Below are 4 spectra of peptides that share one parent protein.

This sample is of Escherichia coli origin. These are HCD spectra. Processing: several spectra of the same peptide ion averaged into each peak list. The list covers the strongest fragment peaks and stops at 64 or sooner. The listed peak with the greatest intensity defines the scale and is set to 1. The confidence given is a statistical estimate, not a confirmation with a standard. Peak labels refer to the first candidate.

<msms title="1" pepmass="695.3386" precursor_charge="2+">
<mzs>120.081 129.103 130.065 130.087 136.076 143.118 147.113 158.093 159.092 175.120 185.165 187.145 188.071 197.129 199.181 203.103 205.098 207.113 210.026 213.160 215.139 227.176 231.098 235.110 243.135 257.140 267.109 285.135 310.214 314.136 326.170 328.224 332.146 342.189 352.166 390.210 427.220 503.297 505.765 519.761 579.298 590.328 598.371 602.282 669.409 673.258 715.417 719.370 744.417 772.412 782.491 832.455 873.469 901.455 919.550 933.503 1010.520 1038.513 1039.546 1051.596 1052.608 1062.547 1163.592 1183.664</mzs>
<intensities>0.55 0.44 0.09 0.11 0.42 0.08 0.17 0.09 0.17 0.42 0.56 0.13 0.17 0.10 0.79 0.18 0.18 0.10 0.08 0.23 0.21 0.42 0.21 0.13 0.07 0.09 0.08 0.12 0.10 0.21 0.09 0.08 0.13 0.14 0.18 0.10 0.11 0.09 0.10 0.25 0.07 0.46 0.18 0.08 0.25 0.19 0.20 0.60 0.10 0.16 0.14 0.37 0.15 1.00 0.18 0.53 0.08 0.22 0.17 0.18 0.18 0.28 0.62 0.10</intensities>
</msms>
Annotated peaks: y1+ +W = 205.098, y2+ +F = 352.166, b3+ +NAR = 342.189, b7+ = 772.412, b8+ +E = 901.455, b9+ +H = 1038.513, b9++ = 519.761, a2+ = 158.093, a7+ = 744.417, a8+ = 873.469, a9+ = 1010.520, Imm-F = 120.081, Imm-Y = 136.076, Imm-W = 159.092
Peptide call: NARPGYLEHFW (0.99)

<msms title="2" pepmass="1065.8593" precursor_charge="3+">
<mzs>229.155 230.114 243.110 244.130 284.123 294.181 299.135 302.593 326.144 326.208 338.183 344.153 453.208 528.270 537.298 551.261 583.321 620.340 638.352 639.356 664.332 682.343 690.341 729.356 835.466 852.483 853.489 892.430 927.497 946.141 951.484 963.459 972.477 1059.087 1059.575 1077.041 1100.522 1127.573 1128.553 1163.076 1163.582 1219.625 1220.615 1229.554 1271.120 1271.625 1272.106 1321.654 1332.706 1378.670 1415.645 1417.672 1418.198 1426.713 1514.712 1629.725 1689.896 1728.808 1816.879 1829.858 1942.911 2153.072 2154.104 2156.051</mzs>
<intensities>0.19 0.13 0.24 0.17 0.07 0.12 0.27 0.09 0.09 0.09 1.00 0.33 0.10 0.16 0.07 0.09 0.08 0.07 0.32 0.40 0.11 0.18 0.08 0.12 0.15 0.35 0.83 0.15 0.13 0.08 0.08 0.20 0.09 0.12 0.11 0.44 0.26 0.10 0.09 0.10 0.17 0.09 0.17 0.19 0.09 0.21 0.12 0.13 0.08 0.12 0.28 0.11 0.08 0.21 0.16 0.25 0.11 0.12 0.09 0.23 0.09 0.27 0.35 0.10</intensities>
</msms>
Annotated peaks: y2+ +YR = 338.183, y3+ +D = 453.208, y5+ +YI = 729.356, y6+ +Y = 892.430, y7+ +A = 963.459, y8+ +H = 1100.522, y9+ +E = 1229.554, y10+ +W = 1415.645, y11+ +V = 1514.712, y12+ +D = 1629.725, y13+ +V = 1728.808, y14+ +T = 1829.858, y15+ +L = 1942.911, y17+ +PL = 2153.072, y17++ = 1077.041, y18++ +T = 1127.573, y19++ +A = 1163.076, y20++ +D = 1220.615, y21++ +T = 1271.120, y22++ +T = 1321.654, y24++ +PL = 1426.713, b3+ +NAG = 243.110, b4+ +T = 344.153, y24-NH3++ = 1418.198, b4-H2O+ = 326.144, internal AGT = 230.114, internal PLTTD = 528.270, y19++ 13C = 1163.582, y21++ 13C = 1271.625, y21++ 13C2 = 1272.106, y17+ 13C = 2154.104
Peptide call: NAGTPLTTDATPLLTVDVWEHAYYIDYR (0.99)

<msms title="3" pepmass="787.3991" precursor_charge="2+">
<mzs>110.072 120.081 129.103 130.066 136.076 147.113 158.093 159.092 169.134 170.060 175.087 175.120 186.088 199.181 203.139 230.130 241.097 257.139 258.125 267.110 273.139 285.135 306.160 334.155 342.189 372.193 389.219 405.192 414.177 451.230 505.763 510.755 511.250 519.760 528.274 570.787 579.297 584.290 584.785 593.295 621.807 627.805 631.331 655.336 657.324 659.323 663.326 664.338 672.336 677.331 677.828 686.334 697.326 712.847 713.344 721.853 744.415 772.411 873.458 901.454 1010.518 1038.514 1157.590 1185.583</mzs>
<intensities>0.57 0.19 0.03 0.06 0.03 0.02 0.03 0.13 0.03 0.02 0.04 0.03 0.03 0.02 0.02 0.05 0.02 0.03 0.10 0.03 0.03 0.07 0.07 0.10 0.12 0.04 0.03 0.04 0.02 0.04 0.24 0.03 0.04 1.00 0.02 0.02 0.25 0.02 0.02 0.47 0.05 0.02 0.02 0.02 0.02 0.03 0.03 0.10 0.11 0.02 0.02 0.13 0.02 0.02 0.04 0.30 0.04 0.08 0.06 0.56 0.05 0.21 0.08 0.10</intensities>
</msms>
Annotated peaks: y2+ +AL = 203.139, y3+ +W = 389.219, b2+ +NA = 186.088, b3+ +R = 342.189, b6+ +PGY = 659.323, b7+ +L = 772.411, b8+ +E = 901.454, b8++ = 451.230, b9+ +H = 1038.514, b9++ = 519.760, b10+ +F = 1185.583, b10++ = 593.295, b11++ +W = 686.334, b12++ +A = 721.853, b9-H2O++ = 510.755, b9-NH3++ = 511.250, b10-H2O++ = 584.290, b10-NH3++ = 584.785, b11-H2O++ = 677.331, b12-H2O++ = 712.847, b12-NH3++ = 713.344, a2+ = 158.093, a6+ = 631.331, a7+ = 744.415, a8+ = 873.458, a9+ = 1010.518, a10+ = 1157.590, internal WA-CO = 230.130, internal HF-CO = 257.139, internal WA = 258.125, internal EH = 267.110, internal HF = 285.135, internal FW-CO = 306.160, internal FW = 334.155, internal FWA = 405.192, internal EHF = 414.177, internal PGYLEH = 697.326, Imm-H = 110.072, Imm-F = 120.081, Imm-Y = 136.076, Imm-W = 159.092, b11-H2O++ 13C = 677.828
Peptide call: NARPGYLEHFWAL (0.99)

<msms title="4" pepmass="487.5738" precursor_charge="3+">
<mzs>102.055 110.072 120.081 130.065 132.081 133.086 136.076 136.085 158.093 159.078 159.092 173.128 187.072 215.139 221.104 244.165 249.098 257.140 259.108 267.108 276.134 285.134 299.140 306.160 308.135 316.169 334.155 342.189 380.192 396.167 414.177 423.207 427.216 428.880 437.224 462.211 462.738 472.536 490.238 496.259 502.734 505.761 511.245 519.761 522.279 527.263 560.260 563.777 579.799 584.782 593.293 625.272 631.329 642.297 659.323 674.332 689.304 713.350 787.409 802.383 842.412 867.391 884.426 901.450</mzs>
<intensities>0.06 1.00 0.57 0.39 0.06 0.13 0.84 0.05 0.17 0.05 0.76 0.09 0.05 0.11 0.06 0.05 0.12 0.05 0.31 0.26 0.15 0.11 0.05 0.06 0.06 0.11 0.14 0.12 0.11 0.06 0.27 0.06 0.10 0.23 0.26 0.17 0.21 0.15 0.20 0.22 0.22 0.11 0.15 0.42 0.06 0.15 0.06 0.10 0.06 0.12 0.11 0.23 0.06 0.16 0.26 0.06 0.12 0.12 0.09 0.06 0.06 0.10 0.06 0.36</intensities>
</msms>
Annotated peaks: y2+ +WA = 276.134, y3+ +F = 423.207, y4+ +H = 560.260, y5+ +E = 689.304, y6+ +L = 802.383, b3+ +NAR = 342.189, b5+ +PG = 496.259, b6+ +Y = 659.323, b8+ +LE = 901.450, b9++ +H = 519.761, b10++ +F = 593.293, y8-H2O++ = 502.734, b6-NH3+ = 642.297, b8-NH3+ = 884.426, b9-NH3++ = 511.245, b10-NH3++ = 584.782, a2+ = 158.093, a6+ = 631.329, internal EH-H2O = 249.098, internal HF-CO = 257.140, internal EH = 267.108, internal HF = 285.134, internal FW-CO = 306.160, internal FW = 334.155, internal LEH = 380.192, internal EHF-H2O = 396.167, internal EHF = 414.177, internal LEHF = 527.263, Imm-E = 102.055, Imm-H = 110.072, Imm-F = 120.081, Imm-Y = 136.076, Imm-W = 159.092
Peptide call: NARPGYLEHFWA (0.99)

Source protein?
Superoxide dismutase [Fe] (sodB, P0AGD3).

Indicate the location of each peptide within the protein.
NAGTPLTTDATPLLTVDVWEHAYYIDYR (141-168), NARPGYLEHFW (169-179), NARPGYLEHFWA (169-180), NARPGYLEHFWAL (169-181).

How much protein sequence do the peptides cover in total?
41 of 193 residues (21%).